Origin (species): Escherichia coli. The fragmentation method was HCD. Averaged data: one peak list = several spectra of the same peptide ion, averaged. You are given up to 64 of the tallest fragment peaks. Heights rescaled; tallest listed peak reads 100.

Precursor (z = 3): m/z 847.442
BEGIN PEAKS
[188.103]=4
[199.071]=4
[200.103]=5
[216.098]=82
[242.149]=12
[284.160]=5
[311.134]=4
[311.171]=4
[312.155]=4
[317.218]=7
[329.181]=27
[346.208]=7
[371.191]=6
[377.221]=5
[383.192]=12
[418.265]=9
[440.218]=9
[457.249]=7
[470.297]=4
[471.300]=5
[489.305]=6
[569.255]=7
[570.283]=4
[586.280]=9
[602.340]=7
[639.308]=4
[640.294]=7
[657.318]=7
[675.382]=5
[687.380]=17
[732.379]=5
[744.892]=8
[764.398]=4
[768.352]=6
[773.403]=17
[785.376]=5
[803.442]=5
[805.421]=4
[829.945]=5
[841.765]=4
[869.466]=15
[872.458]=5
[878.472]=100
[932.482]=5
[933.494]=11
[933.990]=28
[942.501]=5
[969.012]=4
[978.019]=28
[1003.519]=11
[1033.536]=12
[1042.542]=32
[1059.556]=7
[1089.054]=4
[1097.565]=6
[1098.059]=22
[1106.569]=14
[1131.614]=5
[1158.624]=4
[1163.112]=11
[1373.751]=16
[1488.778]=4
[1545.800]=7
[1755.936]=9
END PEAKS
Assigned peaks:
m/z 317.218: y3
m/z 418.265: y4
m/z 489.305: y5
m/z 675.382: y6
m/z 803.442: y7
m/z 932.482: y8
m/z 1003.519: y9
m/z 1131.614: y10
m/z 1488.778: y13
m/z 744.892: y13^2+
m/z 1545.800: y14
m/z 773.403: y14^2+
m/z 829.945: y15^2+
m/z 1755.936: y16
m/z 878.472: y16^2+
m/z 942.501: y17^2+
m/z 978.019: y18^2+
m/z 1042.542: y19^2+
m/z 1106.569: y20^2+
m/z 1163.112: y21^2+
m/z 216.098: b2
m/z 329.181: b3
m/z 586.280: b5
m/z 657.318: b6
m/z 785.376: b7
m/z 764.398: y14-H2O^2+
m/z 933.990: y17-NH3^2+
m/z 969.012: y18-H2O^2+
m/z 1033.536: y19-H2O^2+
m/z 1097.565: y20-H2O^2+
m/z 1098.059: y20-NH3^2+
m/z 199.071: b2-NH3
m/z 311.171: b3-H2O
m/z 312.155: b3-NH3
m/z 440.218: b4-NH3
m/z 569.255: b5-NH3
m/z 639.308: b6-H2O
m/z 640.294: b6-NH3
m/z 768.352: b7-NH3
m/z 188.103: a2
m/z 841.765: precursor-NH3^3+
m/z 200.103: int. AQ
m/z 242.149: int. LQ
m/z 371.191: int. LQE
Call: TNLQEAQPLGNGK[Carboxymethyl]KAEQWATGLK - firm
PTMs: carboxymethylation on K13; Molecular formula: C110H178N32O37; Share of listed intensity explained: 80%; Bonds covered: 17 of 22; Taxon: Escherichia coli; Stretches of unproven order: T1-N2, N11-K13, G21-K23